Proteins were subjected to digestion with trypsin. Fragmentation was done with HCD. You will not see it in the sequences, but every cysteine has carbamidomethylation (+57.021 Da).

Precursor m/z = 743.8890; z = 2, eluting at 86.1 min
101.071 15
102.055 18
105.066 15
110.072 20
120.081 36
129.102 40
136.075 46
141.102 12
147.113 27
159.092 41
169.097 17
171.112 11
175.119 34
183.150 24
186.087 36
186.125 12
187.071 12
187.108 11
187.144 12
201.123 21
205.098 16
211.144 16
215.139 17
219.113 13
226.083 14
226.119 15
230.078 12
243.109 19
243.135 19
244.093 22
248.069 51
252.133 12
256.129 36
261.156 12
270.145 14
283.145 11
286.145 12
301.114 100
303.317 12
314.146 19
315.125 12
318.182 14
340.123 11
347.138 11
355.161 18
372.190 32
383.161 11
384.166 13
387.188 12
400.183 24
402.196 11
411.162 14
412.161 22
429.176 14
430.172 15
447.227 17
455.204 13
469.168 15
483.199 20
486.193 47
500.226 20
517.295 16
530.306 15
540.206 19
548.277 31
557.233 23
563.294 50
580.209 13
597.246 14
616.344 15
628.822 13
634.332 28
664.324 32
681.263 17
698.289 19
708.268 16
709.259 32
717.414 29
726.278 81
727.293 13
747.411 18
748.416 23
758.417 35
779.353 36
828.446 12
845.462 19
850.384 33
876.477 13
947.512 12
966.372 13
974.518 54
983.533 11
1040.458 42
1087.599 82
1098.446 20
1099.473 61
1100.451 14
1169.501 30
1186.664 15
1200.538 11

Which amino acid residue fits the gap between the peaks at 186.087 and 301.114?
The gap comes to 115.027. The residue that fits is aspartate (D), residue mass 115.027.

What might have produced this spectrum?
{"ANDVIEQSLQLEK": "99%"}

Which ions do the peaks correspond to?
y1 (147.113) | y4 (517.295) | y6 (717.414) | y7 (845.462) | y8 (974.518) | y9 (1087.599) | y10 (1186.664) | b2 (186.087) | b3 (301.114) | b4 (400.183) | y1-H2O (129.102) | y7-NH3 (828.446) | b4-NH3 (383.161) | a4 (372.190) | imm(Q) (101.071) | imm(E) (102.055)